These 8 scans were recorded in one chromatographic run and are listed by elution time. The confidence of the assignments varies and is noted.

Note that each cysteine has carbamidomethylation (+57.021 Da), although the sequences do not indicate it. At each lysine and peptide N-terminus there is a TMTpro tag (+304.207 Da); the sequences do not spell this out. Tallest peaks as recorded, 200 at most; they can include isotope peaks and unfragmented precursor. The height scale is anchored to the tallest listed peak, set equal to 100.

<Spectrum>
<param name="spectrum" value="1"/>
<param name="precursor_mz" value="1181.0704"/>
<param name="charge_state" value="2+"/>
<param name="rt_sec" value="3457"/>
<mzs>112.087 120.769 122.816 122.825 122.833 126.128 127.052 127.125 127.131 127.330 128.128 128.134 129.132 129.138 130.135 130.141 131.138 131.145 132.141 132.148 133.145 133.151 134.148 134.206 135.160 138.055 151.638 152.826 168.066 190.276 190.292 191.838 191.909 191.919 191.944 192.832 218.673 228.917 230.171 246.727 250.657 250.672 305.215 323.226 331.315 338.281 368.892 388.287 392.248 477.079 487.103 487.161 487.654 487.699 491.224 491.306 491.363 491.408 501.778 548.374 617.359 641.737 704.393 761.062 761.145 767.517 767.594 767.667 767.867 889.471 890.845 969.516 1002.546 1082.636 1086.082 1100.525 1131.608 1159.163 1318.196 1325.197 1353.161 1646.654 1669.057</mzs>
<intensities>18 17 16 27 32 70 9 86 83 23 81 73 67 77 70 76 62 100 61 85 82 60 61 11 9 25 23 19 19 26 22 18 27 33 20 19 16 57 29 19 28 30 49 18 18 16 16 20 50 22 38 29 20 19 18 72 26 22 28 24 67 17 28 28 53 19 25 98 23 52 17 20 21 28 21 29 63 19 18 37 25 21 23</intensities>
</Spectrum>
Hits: no peptide assigned

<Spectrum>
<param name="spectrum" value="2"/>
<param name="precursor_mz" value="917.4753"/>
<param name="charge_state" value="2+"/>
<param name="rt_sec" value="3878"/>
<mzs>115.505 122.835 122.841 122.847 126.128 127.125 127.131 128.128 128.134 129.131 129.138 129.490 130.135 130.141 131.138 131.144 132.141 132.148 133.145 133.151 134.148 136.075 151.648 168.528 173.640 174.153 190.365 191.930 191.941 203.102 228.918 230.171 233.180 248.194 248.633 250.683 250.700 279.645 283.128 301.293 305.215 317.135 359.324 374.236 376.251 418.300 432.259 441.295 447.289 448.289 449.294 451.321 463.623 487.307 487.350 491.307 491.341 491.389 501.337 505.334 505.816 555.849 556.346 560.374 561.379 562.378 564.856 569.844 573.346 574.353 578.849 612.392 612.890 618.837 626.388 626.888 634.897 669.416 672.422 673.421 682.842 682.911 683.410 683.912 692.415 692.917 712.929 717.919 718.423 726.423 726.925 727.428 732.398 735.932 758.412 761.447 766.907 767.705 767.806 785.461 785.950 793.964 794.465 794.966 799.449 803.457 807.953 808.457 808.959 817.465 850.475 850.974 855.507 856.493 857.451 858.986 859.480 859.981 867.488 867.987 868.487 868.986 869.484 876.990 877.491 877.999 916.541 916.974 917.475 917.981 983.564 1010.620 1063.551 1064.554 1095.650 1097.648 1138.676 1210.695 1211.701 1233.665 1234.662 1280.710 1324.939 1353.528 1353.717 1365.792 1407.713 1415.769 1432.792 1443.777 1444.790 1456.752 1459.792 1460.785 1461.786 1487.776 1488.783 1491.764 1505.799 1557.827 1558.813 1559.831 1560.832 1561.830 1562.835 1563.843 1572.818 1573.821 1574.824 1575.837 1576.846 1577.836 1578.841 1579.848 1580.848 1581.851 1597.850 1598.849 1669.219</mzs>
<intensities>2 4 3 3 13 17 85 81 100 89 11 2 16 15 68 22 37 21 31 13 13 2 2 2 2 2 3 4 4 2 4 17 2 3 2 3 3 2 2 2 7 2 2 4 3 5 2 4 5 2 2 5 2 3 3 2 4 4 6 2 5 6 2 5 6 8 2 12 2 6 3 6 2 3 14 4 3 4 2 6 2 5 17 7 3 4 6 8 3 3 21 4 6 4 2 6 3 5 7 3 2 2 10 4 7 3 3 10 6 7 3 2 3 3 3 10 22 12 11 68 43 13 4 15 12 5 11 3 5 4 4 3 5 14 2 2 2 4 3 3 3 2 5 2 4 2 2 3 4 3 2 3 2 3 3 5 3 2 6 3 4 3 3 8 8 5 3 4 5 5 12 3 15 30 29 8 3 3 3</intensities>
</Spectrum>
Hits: none found

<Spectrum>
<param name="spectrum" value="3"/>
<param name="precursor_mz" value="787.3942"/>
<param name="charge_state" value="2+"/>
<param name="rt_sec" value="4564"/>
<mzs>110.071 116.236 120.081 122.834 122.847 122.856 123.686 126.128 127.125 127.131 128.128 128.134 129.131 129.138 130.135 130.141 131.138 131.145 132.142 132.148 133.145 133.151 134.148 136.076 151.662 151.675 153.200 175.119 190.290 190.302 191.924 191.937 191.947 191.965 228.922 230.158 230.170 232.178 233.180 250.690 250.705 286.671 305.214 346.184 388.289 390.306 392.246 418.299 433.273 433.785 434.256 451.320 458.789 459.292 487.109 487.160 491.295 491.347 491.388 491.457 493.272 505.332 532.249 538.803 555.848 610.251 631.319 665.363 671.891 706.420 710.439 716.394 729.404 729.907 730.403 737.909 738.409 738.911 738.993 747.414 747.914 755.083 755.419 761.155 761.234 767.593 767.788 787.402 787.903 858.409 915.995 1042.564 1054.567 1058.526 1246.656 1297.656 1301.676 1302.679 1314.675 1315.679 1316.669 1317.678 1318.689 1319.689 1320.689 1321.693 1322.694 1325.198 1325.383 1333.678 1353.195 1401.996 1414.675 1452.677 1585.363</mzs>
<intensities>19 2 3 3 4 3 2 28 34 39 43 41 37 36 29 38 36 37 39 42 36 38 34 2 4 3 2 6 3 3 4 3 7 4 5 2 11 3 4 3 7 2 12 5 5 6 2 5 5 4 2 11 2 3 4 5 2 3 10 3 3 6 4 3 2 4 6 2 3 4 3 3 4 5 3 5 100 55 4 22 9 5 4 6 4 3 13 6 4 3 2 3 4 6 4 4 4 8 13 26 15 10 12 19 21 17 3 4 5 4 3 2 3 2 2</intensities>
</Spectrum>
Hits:
#1 LSITGS(ph)VGENGR, 0.45
#2 LSIT(ph)GSVGENGR, 0.35
Explained peaks, taking the likeliest candidate: 126.128 reporter ion, 127.125 reporter ion, 127.131 reporter ion, 128.128 reporter ion, 128.134 reporter ion, 129.131 reporter ion, 129.138 reporter ion, 130.135 reporter ion, 130.141 reporter ion, 131.138 reporter ion, 131.145 reporter ion, 132.142 reporter ion, 132.148 reporter ion, 133.145 reporter ion, 133.151 reporter ion, 134.148 reporter ion, 175.119 y1, 305.214 cleaved tag, 346.184 y3, 390.306 a1, 418.299 b1, 505.332 b2, 532.249 y5, 631.319 y6, 738.409 prec-98(2+), 738.911 prec-98(2+) isotope, 787.402 prec(2+), 787.903 prec(2+) isotope, 858.409 y9-98, 1058.526 y11-98

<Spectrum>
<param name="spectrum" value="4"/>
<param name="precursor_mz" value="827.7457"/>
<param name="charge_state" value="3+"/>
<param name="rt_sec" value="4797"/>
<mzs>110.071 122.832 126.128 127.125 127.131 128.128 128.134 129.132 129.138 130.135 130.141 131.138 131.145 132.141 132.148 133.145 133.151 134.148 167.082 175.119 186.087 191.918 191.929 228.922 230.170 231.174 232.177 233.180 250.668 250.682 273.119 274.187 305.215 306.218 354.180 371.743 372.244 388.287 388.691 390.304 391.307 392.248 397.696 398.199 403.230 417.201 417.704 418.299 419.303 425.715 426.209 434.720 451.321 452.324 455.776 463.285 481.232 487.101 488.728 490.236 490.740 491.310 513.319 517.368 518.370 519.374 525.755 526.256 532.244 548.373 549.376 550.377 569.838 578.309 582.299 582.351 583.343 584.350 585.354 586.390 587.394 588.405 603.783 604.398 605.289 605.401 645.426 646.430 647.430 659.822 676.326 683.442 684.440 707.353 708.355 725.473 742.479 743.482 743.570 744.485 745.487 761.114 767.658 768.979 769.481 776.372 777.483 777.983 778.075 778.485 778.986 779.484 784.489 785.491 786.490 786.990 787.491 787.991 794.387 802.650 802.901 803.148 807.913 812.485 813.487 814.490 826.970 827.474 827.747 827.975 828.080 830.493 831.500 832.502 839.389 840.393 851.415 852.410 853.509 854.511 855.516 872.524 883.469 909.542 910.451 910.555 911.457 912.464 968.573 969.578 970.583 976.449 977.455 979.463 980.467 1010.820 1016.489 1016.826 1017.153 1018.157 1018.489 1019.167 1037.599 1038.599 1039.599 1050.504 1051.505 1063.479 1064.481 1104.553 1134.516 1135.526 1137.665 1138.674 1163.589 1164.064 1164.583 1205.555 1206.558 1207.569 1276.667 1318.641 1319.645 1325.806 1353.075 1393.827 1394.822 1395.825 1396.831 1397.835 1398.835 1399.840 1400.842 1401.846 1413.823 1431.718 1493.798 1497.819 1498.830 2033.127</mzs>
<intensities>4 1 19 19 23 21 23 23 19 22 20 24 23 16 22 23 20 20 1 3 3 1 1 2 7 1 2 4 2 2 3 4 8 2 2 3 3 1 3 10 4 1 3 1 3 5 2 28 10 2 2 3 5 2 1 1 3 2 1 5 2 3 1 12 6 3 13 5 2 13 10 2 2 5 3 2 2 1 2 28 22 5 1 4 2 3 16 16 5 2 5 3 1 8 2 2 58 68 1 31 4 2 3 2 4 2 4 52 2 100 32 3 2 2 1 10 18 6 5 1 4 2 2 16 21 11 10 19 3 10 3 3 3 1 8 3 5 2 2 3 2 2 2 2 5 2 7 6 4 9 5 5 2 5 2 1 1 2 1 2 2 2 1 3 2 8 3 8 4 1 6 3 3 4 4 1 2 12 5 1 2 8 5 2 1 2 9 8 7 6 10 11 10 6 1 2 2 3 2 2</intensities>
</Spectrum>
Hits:
#1 SADESGQALLAASHYASDEVR, 0.99
Explained peaks: 110.071 immonium H, 126.128 reporter ion, 127.125 reporter ion, 127.131 reporter ion, 128.128 reporter ion, 128.134 reporter ion, 129.132 reporter ion, 129.138 reporter ion, 130.135 reporter ion, 130.141 reporter ion, 131.138 reporter ion, 131.145 reporter ion, 132.141 reporter ion, 132.148 reporter ion, 133.145 reporter ion, 133.151 reporter ion, 134.148 reporter ion, 175.119 y1, 274.187 y2, 305.215 cleaved tag, 306.218 cleaved tag isotope, 392.248 b1, 403.230 y3, 463.285 b2, 488.728 y8(2+), 532.244 y9(2+), 578.309 b3, 605.289 y5, 659.822 y12(2+), 676.326 y6, 707.353 b4, 708.355 b4 isotope, 776.372 b5-18, 794.387 b5, 827.747 prec(3+), 828.080 prec(3+) isotope, 839.389 y7, 840.393 y7 isotope, 851.415 b6, 976.449 y8, 977.455 y8 isotope, 979.463 b7, 980.467 b7 isotope, 1050.504 b8, 1051.505 b8 isotope, 1063.479 y9, 1064.481 y9 isotope, 1134.516 y10, 1135.526 y10 isotope, 1163.589 b9, 1164.583 b9 isotope, 1205.555 y11, 1206.558 y11 isotope, 1207.569 y11 2nd isotope, 1276.667 b10, 1318.641 y12, 1319.645 y12 isotope, 1431.718 y13

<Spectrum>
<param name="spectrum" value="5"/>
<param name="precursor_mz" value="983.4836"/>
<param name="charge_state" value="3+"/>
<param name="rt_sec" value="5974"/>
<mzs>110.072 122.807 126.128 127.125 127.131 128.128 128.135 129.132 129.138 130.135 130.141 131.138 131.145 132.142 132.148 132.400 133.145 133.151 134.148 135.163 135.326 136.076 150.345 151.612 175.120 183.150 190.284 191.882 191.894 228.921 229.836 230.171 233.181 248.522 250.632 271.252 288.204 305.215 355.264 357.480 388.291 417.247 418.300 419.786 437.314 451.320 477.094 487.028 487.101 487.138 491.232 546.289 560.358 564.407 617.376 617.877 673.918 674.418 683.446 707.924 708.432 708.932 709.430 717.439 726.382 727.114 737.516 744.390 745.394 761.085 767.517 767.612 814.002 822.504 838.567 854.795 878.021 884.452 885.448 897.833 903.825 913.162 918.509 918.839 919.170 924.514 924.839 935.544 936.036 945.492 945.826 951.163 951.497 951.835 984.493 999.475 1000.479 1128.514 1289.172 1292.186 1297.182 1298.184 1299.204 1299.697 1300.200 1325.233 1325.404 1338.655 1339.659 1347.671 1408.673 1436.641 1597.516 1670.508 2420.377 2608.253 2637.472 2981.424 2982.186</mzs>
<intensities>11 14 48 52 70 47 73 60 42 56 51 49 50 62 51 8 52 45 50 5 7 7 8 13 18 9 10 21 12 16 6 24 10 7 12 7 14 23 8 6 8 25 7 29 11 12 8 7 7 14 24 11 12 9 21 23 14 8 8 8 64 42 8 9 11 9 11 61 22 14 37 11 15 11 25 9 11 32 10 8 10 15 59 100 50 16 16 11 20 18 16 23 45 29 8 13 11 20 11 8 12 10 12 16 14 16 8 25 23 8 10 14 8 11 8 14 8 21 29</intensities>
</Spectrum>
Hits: not identified

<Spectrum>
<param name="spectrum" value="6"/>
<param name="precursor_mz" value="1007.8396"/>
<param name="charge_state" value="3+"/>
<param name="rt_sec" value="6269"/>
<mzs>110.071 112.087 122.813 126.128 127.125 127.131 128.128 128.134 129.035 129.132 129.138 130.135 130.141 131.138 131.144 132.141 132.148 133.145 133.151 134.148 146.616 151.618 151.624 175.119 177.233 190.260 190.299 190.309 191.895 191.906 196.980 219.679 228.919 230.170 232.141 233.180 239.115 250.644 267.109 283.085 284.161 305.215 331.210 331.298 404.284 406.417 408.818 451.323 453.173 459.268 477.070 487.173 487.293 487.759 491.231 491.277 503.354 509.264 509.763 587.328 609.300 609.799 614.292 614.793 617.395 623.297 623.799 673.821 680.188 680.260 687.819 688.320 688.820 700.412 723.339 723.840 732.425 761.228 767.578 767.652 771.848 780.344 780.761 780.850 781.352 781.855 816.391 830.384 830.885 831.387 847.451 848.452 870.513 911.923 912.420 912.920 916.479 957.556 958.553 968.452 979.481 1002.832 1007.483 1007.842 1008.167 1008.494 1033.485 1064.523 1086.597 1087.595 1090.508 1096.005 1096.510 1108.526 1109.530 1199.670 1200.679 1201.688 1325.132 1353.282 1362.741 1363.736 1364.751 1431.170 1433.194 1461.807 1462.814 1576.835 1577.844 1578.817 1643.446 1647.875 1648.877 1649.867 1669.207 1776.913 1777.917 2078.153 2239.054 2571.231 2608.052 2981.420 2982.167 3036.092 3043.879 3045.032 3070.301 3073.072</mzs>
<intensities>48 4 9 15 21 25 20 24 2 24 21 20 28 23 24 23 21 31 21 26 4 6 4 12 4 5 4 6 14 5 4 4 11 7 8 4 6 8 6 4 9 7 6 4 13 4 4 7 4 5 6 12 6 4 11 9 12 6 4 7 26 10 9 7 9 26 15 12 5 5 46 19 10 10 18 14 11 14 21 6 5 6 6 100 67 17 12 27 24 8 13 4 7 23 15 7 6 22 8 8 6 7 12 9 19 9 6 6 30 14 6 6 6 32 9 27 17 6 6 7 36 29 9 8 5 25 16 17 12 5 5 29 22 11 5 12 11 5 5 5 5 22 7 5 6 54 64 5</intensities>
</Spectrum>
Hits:
#1 VVNDDCTHEADVYIESGIIQQVGR, 0.99
Explained peaks: 110.071 immonium H, 112.087 immonium R-17, 126.128 reporter ion, 127.125 reporter ion, 127.131 reporter ion, 128.128 reporter ion, 128.134 reporter ion, 129.132 reporter ion, 129.138 reporter ion, 130.135 reporter ion, 130.141 reporter ion, 131.138 reporter ion, 131.144 reporter ion, 132.141 reporter ion, 132.148 reporter ion, 133.145 reporter ion, 133.151 reporter ion, 134.148 reporter ion, 175.119 y1, 232.141 y2, 239.115 internal-TH, 267.109 internal-HE, 305.215 cleaved tag, 331.210 y3, 404.284 b1, 453.173 internal-HEAD, 459.268 y4, 503.354 b2, 587.328 y5, 614.292 b8-18(2+), 614.793 b8-18(2+) isotope, 617.395 b3, 623.297 b8(2+), 623.799 b8(2+) isotope, 687.819 b9(2+), 688.320 b9(2+) isotope, 688.820 b9(2+) 2nd isotope, 700.412 y6, 723.339 b10(2+), 723.840 b10(2+) isotope, 732.425 b4, 771.848 b11-18(2+), 780.850 b11(2+), 781.352 b11(2+) isotope, 781.855 b11(2+) 2nd isotope, 830.384 b12(2+), 830.885 b12(2+) isotope, 831.387 b12(2+) 2nd isotope, 847.451 b5, 848.452 b5 isotope, 870.513 y8, 911.923 b13(2+), 912.420 b13(2+) isotope, 912.920 b13(2+) 2nd isotope, 957.556 y9, 958.553 y9 isotope, 968.452 b14(2+), 1007.842 prec(3+), 1086.597 y10, 1087.595 y10 isotope, 1090.508 b7-18, 1096.005 b17-18(2+), 1096.510 b17-18(2+) isotope, 1108.526 b7, 1109.530 b7 isotope, 1199.670 y11, 1200.679 y11 isotope, 1201.688 y11 2nd isotope, 1362.741 y12, 1363.736 y12 isotope, 1364.751 y12 2nd isotope, 1461.807 y13, 1462.814 y13 isotope, 1576.835 y14, 1577.844 y14 isotope, 1647.875 y15, 1648.877 y15 isotope, 1649.867 y15 2nd isotope, 1776.913 y16, 1777.917 y16 isotope

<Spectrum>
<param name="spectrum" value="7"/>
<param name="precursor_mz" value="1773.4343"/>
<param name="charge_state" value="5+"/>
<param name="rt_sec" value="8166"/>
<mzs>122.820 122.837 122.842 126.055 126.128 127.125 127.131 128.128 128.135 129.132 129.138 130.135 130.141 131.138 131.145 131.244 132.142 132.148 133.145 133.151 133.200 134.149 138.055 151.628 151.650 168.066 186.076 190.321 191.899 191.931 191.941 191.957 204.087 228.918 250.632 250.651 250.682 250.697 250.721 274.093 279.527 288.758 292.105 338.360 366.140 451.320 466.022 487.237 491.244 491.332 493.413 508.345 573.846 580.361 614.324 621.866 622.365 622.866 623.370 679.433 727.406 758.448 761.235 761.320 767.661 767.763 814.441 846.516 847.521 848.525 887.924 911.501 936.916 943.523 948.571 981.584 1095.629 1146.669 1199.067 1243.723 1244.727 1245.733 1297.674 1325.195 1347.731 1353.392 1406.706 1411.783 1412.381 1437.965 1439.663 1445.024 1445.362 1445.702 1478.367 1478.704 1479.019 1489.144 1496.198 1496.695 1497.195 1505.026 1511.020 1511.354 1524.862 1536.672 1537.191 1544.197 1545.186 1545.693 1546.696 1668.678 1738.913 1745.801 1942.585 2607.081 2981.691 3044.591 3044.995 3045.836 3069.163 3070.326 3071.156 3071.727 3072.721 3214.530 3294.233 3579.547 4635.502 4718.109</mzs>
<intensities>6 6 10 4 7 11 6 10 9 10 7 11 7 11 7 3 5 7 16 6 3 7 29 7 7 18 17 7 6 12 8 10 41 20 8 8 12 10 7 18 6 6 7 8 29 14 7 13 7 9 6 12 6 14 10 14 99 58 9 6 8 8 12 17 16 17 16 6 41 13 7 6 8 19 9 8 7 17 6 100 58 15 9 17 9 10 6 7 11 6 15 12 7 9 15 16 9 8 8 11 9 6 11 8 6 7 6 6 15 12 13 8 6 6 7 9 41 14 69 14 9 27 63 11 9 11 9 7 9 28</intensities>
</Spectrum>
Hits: none found

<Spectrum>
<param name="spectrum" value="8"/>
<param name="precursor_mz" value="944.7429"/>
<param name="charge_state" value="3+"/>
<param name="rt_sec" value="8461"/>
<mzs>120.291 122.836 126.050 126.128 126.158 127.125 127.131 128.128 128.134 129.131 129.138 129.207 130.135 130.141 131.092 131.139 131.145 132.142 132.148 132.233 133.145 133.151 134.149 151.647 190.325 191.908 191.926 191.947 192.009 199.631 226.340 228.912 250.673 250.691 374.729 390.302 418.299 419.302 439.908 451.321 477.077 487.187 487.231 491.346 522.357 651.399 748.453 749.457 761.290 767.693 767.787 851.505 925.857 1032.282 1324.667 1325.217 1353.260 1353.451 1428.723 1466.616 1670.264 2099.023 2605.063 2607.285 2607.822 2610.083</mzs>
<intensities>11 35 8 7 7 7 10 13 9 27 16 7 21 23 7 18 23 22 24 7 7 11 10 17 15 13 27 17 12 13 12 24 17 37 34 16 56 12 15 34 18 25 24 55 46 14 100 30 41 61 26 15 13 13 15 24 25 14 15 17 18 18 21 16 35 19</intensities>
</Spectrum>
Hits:
#1 LPYS(ph)DGY(ph)SDASDDSFPEAK, 0.15
#2 LPY(ph)S(ph)DGYSDASDDSFPEAK, 0.10
#3 LPYS(ph)DGYS(ph)DASDDSFPEAK, 0.10
#4 LPYS(ph)DGYSDAS(ph)DDSFPEAK, 0.10
Explained peaks, taking the likeliest candidate: 126.128 reporter ion, 127.125 reporter ion, 127.131 reporter ion, 128.128 reporter ion, 128.134 reporter ion, 129.131 reporter ion, 129.138 reporter ion, 130.135 reporter ion, 130.141 reporter ion, 131.139 reporter ion, 131.145 reporter ion, 132.142 reporter ion, 132.148 reporter ion, 133.145 reporter ion, 133.151 reporter ion, 134.149 reporter ion, 374.729 y4(2+), 390.302 a1, 418.299 b1, 419.302 b1 isotope, 451.321 y1, 522.357 y2, 651.399 y3, 748.453 y4, 749.457 y4 isotope

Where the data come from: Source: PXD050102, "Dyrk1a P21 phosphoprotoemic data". The sample was sourced from Mus musculus. The sample: material: whole brain; time: postnatal day 21; extract: phosphopeptide immunoaffinity enrichment. Protease for the digest: trypsin. MS instrument: Orbitrap Fusion | fragmentation: HCD.